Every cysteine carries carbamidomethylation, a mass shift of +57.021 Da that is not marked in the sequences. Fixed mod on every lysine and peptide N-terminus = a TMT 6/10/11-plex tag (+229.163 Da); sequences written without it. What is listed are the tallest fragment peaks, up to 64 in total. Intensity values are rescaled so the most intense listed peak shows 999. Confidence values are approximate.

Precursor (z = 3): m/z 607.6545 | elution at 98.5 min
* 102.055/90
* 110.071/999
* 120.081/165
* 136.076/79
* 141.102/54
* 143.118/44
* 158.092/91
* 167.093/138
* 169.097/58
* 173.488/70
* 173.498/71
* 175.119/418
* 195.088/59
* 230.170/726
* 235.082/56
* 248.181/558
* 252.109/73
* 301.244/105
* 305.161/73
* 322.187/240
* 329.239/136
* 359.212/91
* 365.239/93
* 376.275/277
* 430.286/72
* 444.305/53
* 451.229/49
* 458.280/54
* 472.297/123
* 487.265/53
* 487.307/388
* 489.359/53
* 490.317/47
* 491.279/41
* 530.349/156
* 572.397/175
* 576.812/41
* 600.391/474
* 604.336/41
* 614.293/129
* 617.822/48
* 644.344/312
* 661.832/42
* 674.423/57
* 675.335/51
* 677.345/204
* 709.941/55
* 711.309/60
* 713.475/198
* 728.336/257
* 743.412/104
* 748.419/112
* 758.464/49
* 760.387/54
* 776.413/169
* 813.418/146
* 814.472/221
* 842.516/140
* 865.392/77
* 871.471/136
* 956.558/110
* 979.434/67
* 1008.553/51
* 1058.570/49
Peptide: VTGLLENHNYEFR
Chance of being right: 0.99
Alternatives: none in contention
Modified residues: only the fixed ones; Chemical formula: C79[13C]4H126N21[15N]O24; Monoisotopic mass: 1819.9420 Da; Mass error: -0.2 ppm; Bonds covered: 12 of 12; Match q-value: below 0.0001; Neutral mass: 1819.942 Da
Peak annotations:
175.119 y1
322.187 y2
451.229 y3
614.293 y4
728.336 y5
865.392 y6
979.434 y7
329.239 b1
430.286 b2
487.307 b3
600.391 b4
713.475 b5
842.516 b6
956.558 b7
604.336 b9²⁺
158.092 y1-NH3
305.161 y2-NH3
711.309 y5-NH3
301.244 a1
572.397 a4
252.109 internal-NH
102.055 imm E
110.071 imm H
120.081 imm F
136.076 imm Y
230.170 whole tag
Probably mixed in: VEADVAGHGQEVLIR (3+, m/z 608.00): b2 458.280, b4 644.344, b5 743.412, y7 814.472, b7 871.471, y9 1008.553

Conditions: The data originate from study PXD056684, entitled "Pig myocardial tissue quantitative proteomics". Derived from Sus scrofa domesticus. Peptides were generated by digestion with trypsin. Instrument = Orbitrap Fusion; fragmentation = HCD.